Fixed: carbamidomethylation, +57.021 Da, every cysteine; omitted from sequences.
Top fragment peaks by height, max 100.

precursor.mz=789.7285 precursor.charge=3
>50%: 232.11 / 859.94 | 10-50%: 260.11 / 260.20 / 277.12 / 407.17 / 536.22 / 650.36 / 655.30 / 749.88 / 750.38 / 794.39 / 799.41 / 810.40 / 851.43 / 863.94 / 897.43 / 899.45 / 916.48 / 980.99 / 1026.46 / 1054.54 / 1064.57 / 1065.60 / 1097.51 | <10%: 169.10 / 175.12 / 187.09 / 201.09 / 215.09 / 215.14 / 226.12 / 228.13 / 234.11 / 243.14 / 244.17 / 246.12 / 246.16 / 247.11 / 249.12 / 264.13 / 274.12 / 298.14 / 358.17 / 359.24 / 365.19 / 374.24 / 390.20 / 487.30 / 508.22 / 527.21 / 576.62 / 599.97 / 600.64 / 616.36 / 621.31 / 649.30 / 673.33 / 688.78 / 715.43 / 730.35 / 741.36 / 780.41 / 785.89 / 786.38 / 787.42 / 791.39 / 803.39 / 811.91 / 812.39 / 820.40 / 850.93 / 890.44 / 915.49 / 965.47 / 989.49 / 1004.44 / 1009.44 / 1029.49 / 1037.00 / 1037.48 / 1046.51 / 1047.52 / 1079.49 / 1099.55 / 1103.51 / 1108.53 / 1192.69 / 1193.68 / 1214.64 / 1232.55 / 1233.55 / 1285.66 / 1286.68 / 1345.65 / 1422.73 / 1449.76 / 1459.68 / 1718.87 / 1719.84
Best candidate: CVFELPAENDKPHDVEINKI
P(correct): 0.99
Not ruled out: -
Mods: only the fixed ones
Precursor error: +2.5 ppm
Matched intensity: 51%
Source protein: Vesicle-associated membrane protein-associated protein B/C (VAPB, O95292)
Residues: 121-140
Observed mass: 2366.164 Da
Residues whose order the peaks leave open: C1-V2, P6-K11, P12-D14, K19-I20
Ions assigned: 260.20 y2, 374.24 y3, 244.17 y4++, 616.36 y5, 715.43 y6, 1064.57 y9, 1718.87 y15, 859.94 y15++, 916.48 y16++, 980.99 y17++, 1054.54 y18++, 260.11 b2, 407.17 b3, 536.22 b4, 649.30 b5, 850.93 y15-H2O++, 851.43 y15-NH3++, 232.11 a2, 508.22 a4, 621.31 a5, 169.10 internal-PA, 201.09 internal-AE, 243.14 internal-NK, 249.12 internal-FE-CO, 277.12 internal-FE, 298.14 internal-PAE, 390.20 internal-FEL, 527.21 internal-PAEND, 655.30 internal-PAENDK
Probably mixed in: VQHLALHAFHNTEVEAMQAESCYQLAR [z=4] - 175.12 y1, 228.13 b2, 246.16 y2, 359.24 y3, 365.19 b3, 487.30 y4, 650.36 y5, 897.43 y7, 1026.46 y8, 1097.51 y9

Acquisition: Taxonomy: Homo sapiens. Sample conditions: material: peripheral blood mononuclear cell nuclear extract; treatment: none (nuclear proteome); extract: nuclear extract, FASP digest; method: label-free, SAX fractionation; fraction: SAX pH 4. The fragments were produced by HCD.